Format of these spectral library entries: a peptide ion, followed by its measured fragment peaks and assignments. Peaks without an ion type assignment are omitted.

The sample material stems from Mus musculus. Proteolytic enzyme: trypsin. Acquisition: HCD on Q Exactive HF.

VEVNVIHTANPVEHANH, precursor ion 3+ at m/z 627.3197
102.0553 14 <immonium E>, 110.0716 44 <immonium H>, 156.0768 25 <y1>, 201.1234 87 <a2>, 214.1184 31 <int VN>,
229.1182 100 <b2>, 270.1200 20 <y2>, 313.1877 19 <int VNV>, 341.1571 12 <y3>, 478.2148 16 <y4>,
607.2538 16 <y5>, 613.7802 15 <y11++>, 768.3711 12 <y14-NH3++>, 776.8817 12 <y14++>, 803.3772 27 <y7>,
817.9139 13 <y15-NH3++>, 826.4232 20 <y15++>, 988.4695 14 <y9>, 1089.5098 24 <y10>, 1226.5604 12 <y11>
Probability correct: 99%